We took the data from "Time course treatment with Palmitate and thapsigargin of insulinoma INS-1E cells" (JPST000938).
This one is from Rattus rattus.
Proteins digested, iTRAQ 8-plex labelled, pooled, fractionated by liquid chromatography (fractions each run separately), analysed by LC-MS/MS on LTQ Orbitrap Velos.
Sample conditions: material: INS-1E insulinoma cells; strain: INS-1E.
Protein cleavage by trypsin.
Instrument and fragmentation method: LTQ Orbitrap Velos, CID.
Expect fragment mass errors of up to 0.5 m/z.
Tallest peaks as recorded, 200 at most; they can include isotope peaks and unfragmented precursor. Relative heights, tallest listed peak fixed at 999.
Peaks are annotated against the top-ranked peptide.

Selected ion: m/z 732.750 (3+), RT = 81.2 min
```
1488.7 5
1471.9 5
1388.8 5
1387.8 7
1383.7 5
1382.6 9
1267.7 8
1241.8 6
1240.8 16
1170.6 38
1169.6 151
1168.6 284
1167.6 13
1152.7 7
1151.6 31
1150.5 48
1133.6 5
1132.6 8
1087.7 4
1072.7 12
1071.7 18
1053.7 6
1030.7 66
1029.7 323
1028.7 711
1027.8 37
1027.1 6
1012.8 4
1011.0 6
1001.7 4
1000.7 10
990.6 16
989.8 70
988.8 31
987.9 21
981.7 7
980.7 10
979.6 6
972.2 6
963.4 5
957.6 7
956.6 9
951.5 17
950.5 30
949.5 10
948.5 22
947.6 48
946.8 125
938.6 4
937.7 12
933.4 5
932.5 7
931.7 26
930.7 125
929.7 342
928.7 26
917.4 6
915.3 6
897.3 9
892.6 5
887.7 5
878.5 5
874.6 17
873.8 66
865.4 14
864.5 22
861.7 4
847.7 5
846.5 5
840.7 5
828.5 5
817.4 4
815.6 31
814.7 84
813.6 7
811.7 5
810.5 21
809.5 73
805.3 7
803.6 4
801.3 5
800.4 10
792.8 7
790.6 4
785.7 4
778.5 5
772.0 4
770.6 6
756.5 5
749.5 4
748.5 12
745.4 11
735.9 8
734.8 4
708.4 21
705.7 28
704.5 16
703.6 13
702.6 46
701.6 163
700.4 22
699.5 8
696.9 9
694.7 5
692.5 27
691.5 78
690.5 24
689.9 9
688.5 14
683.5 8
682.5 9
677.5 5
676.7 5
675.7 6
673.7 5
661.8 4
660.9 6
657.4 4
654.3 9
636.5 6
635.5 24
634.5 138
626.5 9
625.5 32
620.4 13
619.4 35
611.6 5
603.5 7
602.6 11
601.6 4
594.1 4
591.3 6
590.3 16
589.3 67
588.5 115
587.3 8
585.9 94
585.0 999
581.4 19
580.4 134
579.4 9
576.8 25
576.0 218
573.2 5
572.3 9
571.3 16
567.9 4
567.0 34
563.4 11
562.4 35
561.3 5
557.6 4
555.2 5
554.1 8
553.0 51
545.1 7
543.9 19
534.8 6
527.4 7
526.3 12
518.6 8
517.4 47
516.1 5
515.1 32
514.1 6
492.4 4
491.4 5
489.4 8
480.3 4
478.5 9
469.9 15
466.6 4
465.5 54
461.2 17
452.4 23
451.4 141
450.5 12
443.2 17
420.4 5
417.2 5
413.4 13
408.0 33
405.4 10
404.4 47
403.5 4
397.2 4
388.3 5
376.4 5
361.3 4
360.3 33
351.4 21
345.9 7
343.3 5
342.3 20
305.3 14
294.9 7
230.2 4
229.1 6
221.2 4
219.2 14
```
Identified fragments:
mz,ion
451.4,y1
580.4,y2
708.4,y3
809.5,y4
1168.6,y7
585.0,y7^2
634.5,y8^2
404.4,b1
517.4,b2
588.5,b3
701.6,b4
814.7,b5
929.7,b6
1028.7,b7
515.1,b7^2
873.8,b13^2
562.4,y2-H2O
690.5,y3-H2O
691.5,y3-NH3
576.0,y7-H2O^2
625.5,y8-H2O^2
864.5,b13-H2O^2
405.4,b1 isotope
452.4,y1 isotope
518.6,b2 isotope
563.4,y2-H2O isotope
581.4,y2 isotope
692.5,y3-NH3 isotope
702.6,b4 isotope
810.5,y4 isotope
815.6,b5 isotope
930.7,b6 isotope
1029.7,b7 isotope
1169.6,y7 isotope
Proposed peptides:
* (itraq8)-VLALLDVPDM(ox)TQEK(itraq8) - 99%
PTMs: an iTRAQ 8-plex tag on the N-terminus, oxidation on M10 and an iTRAQ 8-plex tag on K14; Theoretical neutral mass: 2195.2333 Da; Matched intensity: 68%; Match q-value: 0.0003; Measured neutral mass: 2195.228 Da